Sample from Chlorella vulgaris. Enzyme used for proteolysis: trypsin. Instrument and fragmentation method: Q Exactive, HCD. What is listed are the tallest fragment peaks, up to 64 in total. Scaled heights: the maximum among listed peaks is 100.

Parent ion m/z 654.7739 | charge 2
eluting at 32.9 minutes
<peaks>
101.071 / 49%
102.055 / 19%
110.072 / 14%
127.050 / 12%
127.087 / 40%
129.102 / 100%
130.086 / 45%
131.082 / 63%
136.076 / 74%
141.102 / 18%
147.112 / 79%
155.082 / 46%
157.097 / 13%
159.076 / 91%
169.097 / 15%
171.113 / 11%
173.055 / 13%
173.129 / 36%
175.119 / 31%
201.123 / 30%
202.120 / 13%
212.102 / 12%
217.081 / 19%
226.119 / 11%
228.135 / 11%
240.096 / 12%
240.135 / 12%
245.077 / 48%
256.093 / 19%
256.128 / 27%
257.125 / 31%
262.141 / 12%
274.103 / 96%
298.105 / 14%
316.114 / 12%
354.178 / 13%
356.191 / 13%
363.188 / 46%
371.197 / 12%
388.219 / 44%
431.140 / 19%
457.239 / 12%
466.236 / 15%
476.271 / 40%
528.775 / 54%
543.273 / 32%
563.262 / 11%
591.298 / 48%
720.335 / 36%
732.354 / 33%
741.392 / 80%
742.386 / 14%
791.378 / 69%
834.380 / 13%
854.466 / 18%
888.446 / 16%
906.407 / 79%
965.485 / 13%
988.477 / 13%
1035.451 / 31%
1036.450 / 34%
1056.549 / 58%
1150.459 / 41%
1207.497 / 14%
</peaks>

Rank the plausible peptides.
TGDEDAEDLSEK, 0.99

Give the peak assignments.
102.06 -> immonium E; 129.10 -> y1-H2O; 130.09 -> y1-NH3; 131.08 -> a2; 147.11 -> y1; 159.08 -> b2; 256.09 -> b3-H2O; 274.10 -> b3; 298.11 -> int EDA-H2O; 316.11 -> int EDA; 363.19 -> y3; 431.14 -> int DEDA; 476.27 -> y4; 591.30 -> y5; 720.34 -> y6; 791.38 -> y7; 906.41 -> y8; 1035.45 -> y9; 1036.45 -> y9 isotope; 1207.50 -> y11

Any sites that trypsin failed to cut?
Zero missed sites.